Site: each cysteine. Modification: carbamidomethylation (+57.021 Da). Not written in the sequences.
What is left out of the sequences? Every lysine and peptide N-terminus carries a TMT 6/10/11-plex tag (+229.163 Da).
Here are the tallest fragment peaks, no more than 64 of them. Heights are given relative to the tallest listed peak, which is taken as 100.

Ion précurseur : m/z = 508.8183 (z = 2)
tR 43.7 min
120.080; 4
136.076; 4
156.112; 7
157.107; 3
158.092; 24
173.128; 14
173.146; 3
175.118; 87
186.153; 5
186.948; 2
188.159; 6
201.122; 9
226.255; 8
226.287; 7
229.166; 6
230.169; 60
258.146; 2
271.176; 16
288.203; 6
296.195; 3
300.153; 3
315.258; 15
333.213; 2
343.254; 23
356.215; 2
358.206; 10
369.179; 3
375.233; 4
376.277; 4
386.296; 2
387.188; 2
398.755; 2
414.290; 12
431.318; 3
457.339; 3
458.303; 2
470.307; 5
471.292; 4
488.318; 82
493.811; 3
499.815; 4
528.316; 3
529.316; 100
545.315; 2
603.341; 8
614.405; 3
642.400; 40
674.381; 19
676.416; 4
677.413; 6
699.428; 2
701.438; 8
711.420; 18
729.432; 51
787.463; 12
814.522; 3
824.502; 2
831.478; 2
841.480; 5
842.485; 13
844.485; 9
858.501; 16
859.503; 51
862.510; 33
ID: LADLSLR (0.99)
Modifications: only the fixed ones | Calculated monoisotopic mass: 1015.6229 Da | Cleavages seen: 6 of 6 | Source protein: WASH complex subunit 3 (WASHC3, Q9Y3C0) | Protein positions: 52-58 | Measured neutral mass: 1015.622 Da | Residues whose order the peaks leave open: none
Fragment annotation:
120.080; 4 ?
136.076; 4 ?
156.112; 7 ?
157.107; 3 y1-H2O
158.092; 24 y1-NH3
173.128; 14 int LS-CO
173.146; 3 ?
175.118; 87 y1
186.153; 5 ?
186.948; 2 ?
188.159; 6 ?
201.122; 9 int LS
226.255; 8 ?
226.287; 7 ?
229.166; 6 ?
230.169; 60 whole tag
258.146; 2 ?
271.176; 16 y2-NH3
288.203; 6 y2
296.195; 3 ?
300.153; 3 int ADL
315.258; 15 a1
333.213; 2 ?
343.254; 23 b1
356.215; 2 ?
358.206; 10 y3-NH3
369.179; 3 ?
375.233; 4 y3
376.277; 4 ?
386.296; 2 a2
387.188; 2 int ADLS
398.755; 2 ?
414.290; 12 b2
431.318; 3 ?
457.339; 3 ?
458.303; 2 ?
470.307; 5 y4-H2O
471.292; 4 y4-NH3
488.318; 82 y4
493.811; 3 ?
499.815; 4 p-H2O 2+
528.316; 3 ?
529.316; 100 b3
545.315; 2 ?
603.341; 8 y5
614.405; 3 a4
642.400; 40 b4
674.381; 19 y6
676.416; 4 ?
677.413; 6 ?
699.428; 2 ?
701.438; 8 a5
711.420; 18 b5-H2O
729.432; 51 b5
787.463; 12 ?
814.522; 3 ?
824.502; 2 b6-H2O
831.478; 2 ?
841.480; 5 ?
842.485; 13 ?
844.485; 9 ?
858.501; 16 ?
859.503; 51 ?
862.510; 33 ?

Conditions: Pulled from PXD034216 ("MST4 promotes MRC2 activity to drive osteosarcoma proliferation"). The specimen is from Homo sapiens. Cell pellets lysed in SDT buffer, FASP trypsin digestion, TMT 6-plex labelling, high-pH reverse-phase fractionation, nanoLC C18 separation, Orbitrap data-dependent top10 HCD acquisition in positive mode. Sample details: strain: SaOS-2; material: osteosarcoma cells; tmt mix: MST4 overexpression and empty vector control, three replicates each. The sample was digested using trypsin. Fragmentation by HCD; spectra measured on Orbitrap Fusion.